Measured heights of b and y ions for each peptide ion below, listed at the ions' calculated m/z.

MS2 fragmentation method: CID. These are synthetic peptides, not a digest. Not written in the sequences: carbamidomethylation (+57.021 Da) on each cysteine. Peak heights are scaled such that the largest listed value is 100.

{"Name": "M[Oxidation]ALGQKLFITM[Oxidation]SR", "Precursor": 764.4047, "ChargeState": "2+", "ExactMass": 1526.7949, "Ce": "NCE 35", "ions": [[332.164,16.66,"b3"],[510.234,50.00,"y4"],[517.244,16.66,"b5"],[598.826,16.66,"y10++"],[623.318,50.00,"y5"],[645.339,16.66,"b6"],[655.368,66.65,"y11++"],[770.387,33.33,"y6"],[883.471,100.00,"y7"],[1011.566,50.00,"y8"],[1018.575,16.66,"b9"],[1196.646,50.00,"y10"],[1353.691,16.66,"b12"]]}

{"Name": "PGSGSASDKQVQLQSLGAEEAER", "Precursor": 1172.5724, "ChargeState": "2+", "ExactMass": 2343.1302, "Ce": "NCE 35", "ions": [[375.199,9.00,"y3"],[386.167,2.00,"b5"],[457.204,3.00,"b6"],[504.241,21.00,"y4"],[507.746,2.00,"b11++"],[544.236,5.00,"b7"],[633.284,14.00,"y5"],[659.263,66.99,"b8"],[704.321,13.00,"y6"],[761.342,87.99,"y7"],[787.358,40.99,"b9"],[843.444,10.00,"y15++"],[856.434,2.00,"b18++"],[874.427,32.01,"y8"],[915.417,18.99,"b10"],[920.955,2.00,"b19++"],[944.474,12.00,"y17++"],[961.458,100.00,"y9"],[979.993,10.00,"y18++"],[985.477,2.00,"b20++"],[1014.485,64.01,"b11"],[1020.995,3.00,"b21++"],[1023.509,7.00,"y19++"],[1052.019,14.00,"y20++"],[1085.517,3.00,"b22++"],[1089.517,56.01,"y10"],[1095.535,25.00,"y21++"],[1124.046,28.00,"y22++"],[1142.544,42.99,"b12"],[1202.601,66.99,"y11"],[1255.628,30.00,"b13"],[1330.660,87.01,"y12"],[1383.686,39.99,"b14"],[1429.728,74.02,"y13"],[1470.718,9.00,"b15"],[1557.787,49.00,"y14"],[1583.802,28.00,"b16"],[1640.824,4.00,"b17"],[1685.882,83.98,"y15"],[1711.861,7.00,"b18"],[1800.909,10.00,"y16"],[1840.904,11.00,"b19"],[1887.941,13.00,"y17"],[1958.978,3.00,"y18"],[1969.946,7.00,"b20"]]}

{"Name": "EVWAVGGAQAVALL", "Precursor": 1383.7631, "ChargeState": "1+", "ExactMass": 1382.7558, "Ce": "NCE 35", "ions": [[585.303,1.00,"b5"],[770.383,5.00,"b8"],[799.467,3.00,"y9"],[898.442,6.00,"b9"],[969.479,18.99,"b10"],[1068.547,40.99,"b11"],[1139.584,38.99,"b12"],[1155.652,3.00,"y12"],[1252.668,100.00,"b13"],[1254.720,1.00,"y13"]]}

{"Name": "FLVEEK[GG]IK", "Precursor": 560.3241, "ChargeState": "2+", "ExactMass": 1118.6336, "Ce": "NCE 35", "ions": [[260.197,3.00,"y2"],[261.160,45.00,"b2"],[360.228,9.00,"b3"],[430.248,24.00,"y6++"],[486.790,6.00,"y7++"],[489.271,5.00,"b4"],[502.335,9.00,"y3"],[618.313,2.00,"b5"],[631.377,22.00,"y4"],[760.420,56.01,"y5"],[859.488,100.00,"y6"],[860.451,37.01,"b6"],[972.572,2.00,"y7"],[973.535,12.00,"b7"]]}

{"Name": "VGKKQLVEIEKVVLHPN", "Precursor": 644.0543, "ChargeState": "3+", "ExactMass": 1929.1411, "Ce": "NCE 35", "ions": [[230.114,14.00,"y2"],[240.632,2.00,"y4++"],[285.192,3.00,"b3"],[327.719,2.00,"b6++"],[367.172,4.00,"y3"],[377.253,2.00,"b7++"],[403.748,3.00,"y7++"],[413.287,3.00,"b4"],[441.774,4.00,"b8++"],[468.269,2.00,"y8++"],[480.257,4.00,"y4"],[498.316,4.00,"b9++"],[524.811,6.00,"y9++"],[541.346,5.00,"b5"],[562.837,8.00,"b10++"],[579.325,10.00,"y5"],[589.332,4.00,"y10++"],[626.885,34.01,"b11++"],[654.430,3.00,"b6"],[676.419,9.00,"b12++"],[678.393,11.00,"y6"],[695.409,2.00,"y12++"],[725.953,10.00,"b13++"],[753.498,5.00,"b7"],[759.438,9.00,"y13++"],[782.495,7.00,"b14++"],[806.488,7.00,"y7"],[823.485,18.01,"y14++"],[851.025,100.00,"b15++"],[882.541,5.00,"b8"],[887.533,1.00,"y15++"],[899.551,15.00,"b16++"],[916.044,1.00,"y16++"],[935.531,3.00,"y8"],[995.625,3.00,"b9"],[1048.615,2.00,"y9"],[1124.667,3.00,"b10"]]}

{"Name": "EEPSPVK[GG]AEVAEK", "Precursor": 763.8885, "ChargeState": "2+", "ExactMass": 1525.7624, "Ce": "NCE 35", "ions": [[276.155,1.00,"y2"],[347.193,4.00,"y3"],[446.261,2.00,"y4"],[542.803,27.00,"y9++"],[575.304,3.00,"y5"],[626.314,1.00,"b11++"],[634.846,100.00,"y11++"],[639.298,2.00,"b6"],[646.341,10.00,"y6"],[690.836,4.00,"b12++"],[699.367,5.00,"y12++"],[881.436,1.00,"b7"],[888.479,8.00,"y7"],[1084.600,9.00,"y9"],[1171.632,2.00,"y10"],[1180.584,1.00,"b10"],[1268.684,2.00,"y11"],[1380.664,1.00,"b12"]]}